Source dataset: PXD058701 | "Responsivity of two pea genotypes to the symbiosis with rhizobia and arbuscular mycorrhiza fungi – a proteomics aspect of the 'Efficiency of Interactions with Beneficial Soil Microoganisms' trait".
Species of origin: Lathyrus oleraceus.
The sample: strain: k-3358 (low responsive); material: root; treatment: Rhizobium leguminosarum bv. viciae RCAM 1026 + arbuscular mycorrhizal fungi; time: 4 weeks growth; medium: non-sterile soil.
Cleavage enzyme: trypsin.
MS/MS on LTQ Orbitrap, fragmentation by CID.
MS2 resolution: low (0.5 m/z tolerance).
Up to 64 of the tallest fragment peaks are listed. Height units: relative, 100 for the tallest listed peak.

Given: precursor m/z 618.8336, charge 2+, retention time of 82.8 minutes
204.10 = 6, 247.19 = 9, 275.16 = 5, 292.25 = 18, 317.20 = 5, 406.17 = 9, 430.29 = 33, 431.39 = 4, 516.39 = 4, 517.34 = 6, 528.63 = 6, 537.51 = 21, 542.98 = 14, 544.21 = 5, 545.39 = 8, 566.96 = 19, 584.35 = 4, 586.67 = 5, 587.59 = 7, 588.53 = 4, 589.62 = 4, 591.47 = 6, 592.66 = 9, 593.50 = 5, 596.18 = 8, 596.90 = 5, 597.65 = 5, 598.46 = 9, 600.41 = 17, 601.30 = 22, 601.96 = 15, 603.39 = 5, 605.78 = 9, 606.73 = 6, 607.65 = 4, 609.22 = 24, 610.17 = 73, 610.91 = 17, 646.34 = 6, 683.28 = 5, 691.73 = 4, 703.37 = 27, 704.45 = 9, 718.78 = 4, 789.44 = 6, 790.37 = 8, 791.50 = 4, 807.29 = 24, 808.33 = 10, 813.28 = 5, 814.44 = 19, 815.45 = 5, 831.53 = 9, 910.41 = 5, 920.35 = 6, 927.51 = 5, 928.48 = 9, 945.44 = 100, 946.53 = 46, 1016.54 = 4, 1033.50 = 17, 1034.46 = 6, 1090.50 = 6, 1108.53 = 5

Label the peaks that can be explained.
| m/z | ion |
|---|---|
| 204.10 | y2 |
| 275.16 | b2-NH3 |
| 292.25 | b2 |
| 317.20 | y3 |
| 406.17 | b3 |
| 430.29 | y4 |
| 431.39 | y4 isotope |
| 537.51 | y10^2+ |
| 545.39 | y5 |
| 610.17 | p-H2O^2+ |
| 646.34 | y6 |
| 703.37 | y7 |
| 704.45 | y7 isotope |
| 789.44 | b7-H2O |
| 790.37 | b7-NH3 |
| 791.50 | b7-NH3 isotope |
| 807.29 | b7 |
| 808.33 | b7 isotope |
| 814.44 | y8-NH3 |
| 815.45 | y8-NH3 isotope |
| 831.53 | y8 |
| 920.35 | b8 |
| 927.51 | y9-H2O |
| 928.48 | y9-NH3 |
| 945.44 | y9 |
| 946.53 | y9 isotope |
| 1016.54 | b9-NH3 |
| 1033.50 | b9 |
| 1034.46 | b9 isotope |
| 1090.50 | b10 |

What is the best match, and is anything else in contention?
1. YKNQGTDLLGK (confidence 0.99)

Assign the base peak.
The annotation at m/z 945.44 is y9, which stands for the last 9 residues (NQGTDLLGK), charge 1+.

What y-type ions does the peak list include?
y2, y3, y4, y5, y6, y7, y8, y9 and y10.